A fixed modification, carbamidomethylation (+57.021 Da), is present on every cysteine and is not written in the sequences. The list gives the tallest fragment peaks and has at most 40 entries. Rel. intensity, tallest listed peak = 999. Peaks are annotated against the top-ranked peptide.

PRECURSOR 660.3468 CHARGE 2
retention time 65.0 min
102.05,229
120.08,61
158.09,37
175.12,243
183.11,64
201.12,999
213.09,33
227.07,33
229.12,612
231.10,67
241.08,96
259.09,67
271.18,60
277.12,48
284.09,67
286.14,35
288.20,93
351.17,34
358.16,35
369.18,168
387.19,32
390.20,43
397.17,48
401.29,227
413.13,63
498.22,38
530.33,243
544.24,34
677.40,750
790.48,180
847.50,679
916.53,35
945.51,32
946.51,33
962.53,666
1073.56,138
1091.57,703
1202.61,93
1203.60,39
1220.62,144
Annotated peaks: 175.12: y1 +R, 288.20: y2 +L, 401.29: y3 +L, 530.33: y4 +E, 677.40: y5 +F, 790.48: y6 +I, 847.50: y7 +G, 962.53: y8 +N[+0.9840], 1091.57: y9 +E, 1220.62: y10 +E, 229.12: b2 +VE, 358.16: b3 +E, 158.09: y1-NH3, 271.18: y2-NH3, 945.51: y8-NH3, 1073.56: y9-H2O, 1202.61: y10-H2O, 1203.60: y10-NH3, 201.12: a2, 231.10: internal EE-CO, 241.08: internal EE-H2O, 259.09: internal EE, 277.12: internal FE, 286.14: internal N[+0.9840]GI, 390.20: internal IFE, 102.05: immonium E, 120.08: immonium F, 946.51: y8-NH3 isotope
Leading candidate: VEEN[+0.9840]GIFELLR (high, 99%)
PTMs: deamidation on N4
Chemical formula: C59H94N14O20
Monoisotopic mass: 1318.6769 Da
Matched intensity: 91%
Cleavages seen: 10 of 10
Taxon: Homo sapiens

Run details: The analysed material came from Homo sapiens. The sample: clinical group: histologically normal; time: adult; material: esophagus; extract: basic reversed-phase peptide fractionation; method: basic reversed-phase fractionation, LTQ Orbitrap Velos; fraction: 22. The fragments were produced by HCD.